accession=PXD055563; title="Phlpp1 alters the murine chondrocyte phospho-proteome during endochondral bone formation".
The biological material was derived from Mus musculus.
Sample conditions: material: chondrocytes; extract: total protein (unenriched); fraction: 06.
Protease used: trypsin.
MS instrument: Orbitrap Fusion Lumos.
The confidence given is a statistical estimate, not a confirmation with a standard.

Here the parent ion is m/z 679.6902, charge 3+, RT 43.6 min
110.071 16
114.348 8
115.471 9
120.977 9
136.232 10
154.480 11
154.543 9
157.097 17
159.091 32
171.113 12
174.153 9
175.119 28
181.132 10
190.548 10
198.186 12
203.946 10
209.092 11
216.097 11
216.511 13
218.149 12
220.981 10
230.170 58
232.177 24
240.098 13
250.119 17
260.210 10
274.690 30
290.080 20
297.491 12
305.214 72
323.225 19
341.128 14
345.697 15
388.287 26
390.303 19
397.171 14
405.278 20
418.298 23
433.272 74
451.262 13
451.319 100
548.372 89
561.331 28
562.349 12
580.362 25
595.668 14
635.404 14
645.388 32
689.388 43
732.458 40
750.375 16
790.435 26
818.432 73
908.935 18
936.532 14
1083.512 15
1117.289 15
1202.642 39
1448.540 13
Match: (tmtpro)-QQQEPTC(cam)EPSPK(tmtpro)
ID confidence: secure
Molecular formula: C74[13C]14H143N19[15N]4O29S | Calculated monoisotopic mass: 2036.0494 Da | Mass error: -0.3 ppm | Taxon: Mus musculus | Measured neutral mass: 2036.049 Da | Stretches of unproven order: P5-E8
Fragment matches: y2^2 (274.690), whole tag (305.214), a1 (405.278), b1 (433.272), y1 (451.319), y2 (548.372), b2 (561.331), y3 (635.404), b3 (689.388), y4 (732.458), a4 (790.435), b4 (818.432)